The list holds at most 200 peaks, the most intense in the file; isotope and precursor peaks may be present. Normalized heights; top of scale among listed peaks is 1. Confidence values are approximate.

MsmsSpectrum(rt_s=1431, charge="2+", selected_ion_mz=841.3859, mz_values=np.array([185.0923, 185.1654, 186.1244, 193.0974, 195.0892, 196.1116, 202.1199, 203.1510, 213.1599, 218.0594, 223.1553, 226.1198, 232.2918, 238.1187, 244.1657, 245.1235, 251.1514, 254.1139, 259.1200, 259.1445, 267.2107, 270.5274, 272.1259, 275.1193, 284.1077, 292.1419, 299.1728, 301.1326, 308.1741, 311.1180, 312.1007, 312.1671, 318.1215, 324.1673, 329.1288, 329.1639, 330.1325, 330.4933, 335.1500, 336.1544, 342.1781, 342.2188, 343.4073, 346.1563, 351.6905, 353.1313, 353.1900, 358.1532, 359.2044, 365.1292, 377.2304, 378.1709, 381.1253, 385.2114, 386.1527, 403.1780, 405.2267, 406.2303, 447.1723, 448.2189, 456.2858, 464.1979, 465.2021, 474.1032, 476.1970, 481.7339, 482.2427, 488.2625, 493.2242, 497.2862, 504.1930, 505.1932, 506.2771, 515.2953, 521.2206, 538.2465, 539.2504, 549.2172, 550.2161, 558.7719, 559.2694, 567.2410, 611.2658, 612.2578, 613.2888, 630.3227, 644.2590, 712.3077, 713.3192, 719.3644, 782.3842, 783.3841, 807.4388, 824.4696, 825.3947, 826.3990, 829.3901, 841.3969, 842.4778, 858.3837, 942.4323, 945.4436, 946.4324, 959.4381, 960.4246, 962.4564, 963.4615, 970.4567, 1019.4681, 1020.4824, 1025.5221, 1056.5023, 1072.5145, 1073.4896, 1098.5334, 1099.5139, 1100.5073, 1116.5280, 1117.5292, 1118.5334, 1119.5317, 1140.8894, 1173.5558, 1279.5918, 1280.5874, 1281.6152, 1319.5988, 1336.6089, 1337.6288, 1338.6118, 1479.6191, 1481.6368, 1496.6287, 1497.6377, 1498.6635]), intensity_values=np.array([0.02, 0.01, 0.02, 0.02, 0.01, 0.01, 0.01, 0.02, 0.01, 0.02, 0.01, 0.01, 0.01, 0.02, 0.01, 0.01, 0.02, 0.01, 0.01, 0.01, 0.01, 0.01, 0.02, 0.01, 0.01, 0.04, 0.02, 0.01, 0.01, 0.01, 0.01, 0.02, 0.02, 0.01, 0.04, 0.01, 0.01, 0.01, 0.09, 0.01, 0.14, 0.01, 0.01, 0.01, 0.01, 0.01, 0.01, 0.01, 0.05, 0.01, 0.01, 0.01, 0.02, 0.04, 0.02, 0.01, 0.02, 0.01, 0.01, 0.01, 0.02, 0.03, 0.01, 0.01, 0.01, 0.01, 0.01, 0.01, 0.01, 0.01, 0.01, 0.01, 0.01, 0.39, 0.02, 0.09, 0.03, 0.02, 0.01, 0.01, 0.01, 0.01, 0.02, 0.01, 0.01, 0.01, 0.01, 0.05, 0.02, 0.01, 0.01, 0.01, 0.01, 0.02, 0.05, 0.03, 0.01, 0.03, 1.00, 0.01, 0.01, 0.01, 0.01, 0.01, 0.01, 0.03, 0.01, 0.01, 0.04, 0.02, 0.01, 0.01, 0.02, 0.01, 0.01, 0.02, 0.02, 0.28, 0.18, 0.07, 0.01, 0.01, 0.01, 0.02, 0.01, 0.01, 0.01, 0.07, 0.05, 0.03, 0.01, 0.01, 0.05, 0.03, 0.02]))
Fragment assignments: 1116.5280 y9 | 1117.5292 y9 isotope | 335.1500 y2 | 1118.5334 y9 2nd isotope | 1336.6089 y11 | 825.3947 y6 | 712.3077 y5 | 1496.6287 y12 | 329.1288 b2-17 | 1019.4681 y8 | 292.1419 internal PGH | 1497.6377 y12 isotope | 464.1979 y3 | 826.3990 y6 isotope | 962.4564 y7 | 1099.5139 y9-17 | 611.2658 y4 | 405.2267 internal PGHL | 549.2172 b4-17 | 186.1244 b1 | 381.1253 internal C(cam)GY | 386.1527 b3-17 | 318.1215 y2-17 | 1279.5918 y10 | 346.1563 b2 | 403.1780 b3 | 559.2694 y9^2 isotope | 1479.6191 y12-17 | 558.7719 y9^2 | 1119.5317 y9 3rd isotope | 963.4615 y7 isotope | 1319.5988 y11-17 | 1280.5874 y10 isotope | 1098.5334 y9-18 | 465.2021 y3 isotope | 970.4567 b8 | 945.4436 y7-17 | 506.2771 internal PGHLT | 447.1723 y3-17 | 481.7339 y7^2 | 336.1544 y2 isotope | 550.2161 b4-17 isotope | 406.2303 internal PGHL isotope | 308.1741 internal GHL | 330.1325 b2-17 isotope
Interpretation: (cam)-KC(cam)GYPGHLTFEC(cam)R - 0.65; or K(cam)C(cam)GYPGHLTFEC(cam)R - 0.25
Protein match: Protein SREK1IP1 (SREK1IP1, Q8N9Q2)
Protein positions: 17-29

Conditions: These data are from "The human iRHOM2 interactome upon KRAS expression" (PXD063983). Sample source (organism): Homo sapiens. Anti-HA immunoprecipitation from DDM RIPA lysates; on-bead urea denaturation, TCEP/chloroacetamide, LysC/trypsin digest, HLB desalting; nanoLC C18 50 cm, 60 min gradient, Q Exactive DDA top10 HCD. The sample: material: cells (anti-HA immunoprecipitate); genotype: HA-iRhom2 wild type; treatment: KRAS G12V expression; medium: DMEM high glucose with 10% FBS; extract: anti-HA pull-down, on-bead tryptic digest. The peptides come from proteins digested with trypsin. Run on Q Exactive, fragmented with HCD.